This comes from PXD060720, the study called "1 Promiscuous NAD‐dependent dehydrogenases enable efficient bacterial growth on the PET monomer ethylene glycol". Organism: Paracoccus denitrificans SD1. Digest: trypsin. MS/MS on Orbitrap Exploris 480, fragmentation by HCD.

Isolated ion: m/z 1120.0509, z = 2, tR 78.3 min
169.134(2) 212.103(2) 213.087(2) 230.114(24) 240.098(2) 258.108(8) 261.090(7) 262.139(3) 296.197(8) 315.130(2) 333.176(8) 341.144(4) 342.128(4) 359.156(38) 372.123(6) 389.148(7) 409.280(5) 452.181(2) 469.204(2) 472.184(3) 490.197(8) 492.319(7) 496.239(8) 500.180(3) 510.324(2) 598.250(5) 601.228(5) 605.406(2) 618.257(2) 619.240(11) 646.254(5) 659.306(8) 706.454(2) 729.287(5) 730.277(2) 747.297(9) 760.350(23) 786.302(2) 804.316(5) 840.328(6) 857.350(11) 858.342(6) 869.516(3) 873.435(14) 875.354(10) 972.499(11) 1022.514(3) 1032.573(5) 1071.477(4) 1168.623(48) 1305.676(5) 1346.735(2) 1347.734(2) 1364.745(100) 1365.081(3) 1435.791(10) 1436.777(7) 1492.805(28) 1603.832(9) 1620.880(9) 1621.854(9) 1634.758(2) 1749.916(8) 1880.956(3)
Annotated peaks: y2 +DK at 262.139 | y3 +A at 333.176 | y4 +Y at 496.239 | y5 +Y at 659.306 | y6 +T at 760.350 | y7 +I at 873.435 | y8 +V at 972.499 | y10 +PV at 1168.623 | y12 +PV at 1364.745 | y13 +A at 1435.791 | y14 +G at 1492.805 | y16 +EQ at 1749.916 | y17 +M at 1880.956 | b2 +TQ at 230.114 | b3 +E at 359.156 | b4 +M at 490.197 | b5 +E at 619.240 | b6 +Q at 747.297 | b7 +G at 804.316 | b8 +A at 875.354 | b10 +PV at 1071.477 | y12-H2O at 1346.735 | y15-NH3 at 1603.832 | b2-H2O at 212.103 | b2-NH3 at 213.087 | b3-H2O at 341.144 | b3-NH3 at 342.128 | b4-H2O at 472.184 | b5-H2O at 601.228 | b6-H2O at 729.287 | b6-NH3 at 730.277 | b7-H2O at 786.302 | b8-H2O at 857.350 | int QE-H2O at 240.098 | int QE at 258.108 | int EM at 261.090 | int VPV at 296.197 | int EQG at 315.130 | int QEM at 389.148 | int PVVI at 409.280 | int PVPVV at 492.319 | int PVPVVI at 605.406 | y12-H2O isotope at 1347.734
First choice: TQEMEQGAPVPVVITYYADK
Probability correct: 99%
Elemental formula: C100H155N23O33S
Monoisotopic mass: 2238.0878 Da
Precursor error: -0.3 ppm
Backbone bonds with an ion: 15 of 19
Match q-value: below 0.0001
From protein: Large ribosomal subunit protein uL11 (rplK, A1B011)
Protein positions: 46-65
Protein's organism: Paracoccus denitrificans